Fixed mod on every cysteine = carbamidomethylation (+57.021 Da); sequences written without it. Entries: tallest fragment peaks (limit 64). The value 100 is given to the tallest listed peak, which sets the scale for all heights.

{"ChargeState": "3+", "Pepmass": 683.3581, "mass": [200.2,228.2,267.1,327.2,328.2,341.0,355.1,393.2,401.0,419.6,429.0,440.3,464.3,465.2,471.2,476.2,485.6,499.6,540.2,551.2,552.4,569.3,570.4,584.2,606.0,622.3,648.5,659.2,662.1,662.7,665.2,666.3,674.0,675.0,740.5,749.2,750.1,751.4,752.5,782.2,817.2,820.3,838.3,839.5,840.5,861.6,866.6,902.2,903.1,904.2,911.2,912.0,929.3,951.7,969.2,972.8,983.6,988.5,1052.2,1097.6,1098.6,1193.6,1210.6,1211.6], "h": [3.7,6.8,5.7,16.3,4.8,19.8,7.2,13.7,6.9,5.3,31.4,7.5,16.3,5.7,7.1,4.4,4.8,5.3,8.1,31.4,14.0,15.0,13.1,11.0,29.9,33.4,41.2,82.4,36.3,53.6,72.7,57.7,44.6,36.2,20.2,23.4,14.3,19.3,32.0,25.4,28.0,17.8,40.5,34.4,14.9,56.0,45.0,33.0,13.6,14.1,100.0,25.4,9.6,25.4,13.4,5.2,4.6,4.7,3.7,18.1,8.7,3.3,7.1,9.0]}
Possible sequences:
1. NIVLEGTLEQISEASAM[+15.9949]VK, near certain, 99%
Mods: oxidation on M17; Elemental formula: C87H150N22O32S; Monoisotopic mass: 2047.0507 Da; Precursor mass error: +0.9 ppm; Share of listed intensity explained: 39%; Order taken from the database: N1-I2, G6-E9
Fragment ions:
200.2 a2
327.2 b3
393.2 y3
419.6 y8(2+)
440.3 b4
464.3 y4
465.2 y4 13C
485.6 b9(2+)
540.2 y10(2+) or b10-H2O(2+)
551.2 y5
552.4 y5 13C
569.3 b5
606.0 b11(2+)
622.3 y6
740.5 y14(2+) or b14-H2O(2+)
749.2 b14(2+)
751.4 y7
838.3 y8
861.6 y16(2+)
902.2 b17(2+)
911.2 y17(2+)
951.7 b18(2+)
1097.6 b10
1098.6 b10 13C
1193.6 b11-NH3
1210.6 b11

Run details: The sample originates from Arabidopsis thaliana. Enzyme used for proteolysis: trypsin. Measured on LTQ Orbitrap Velos. The fragment scans are low resolution (about ±0.5 m/z).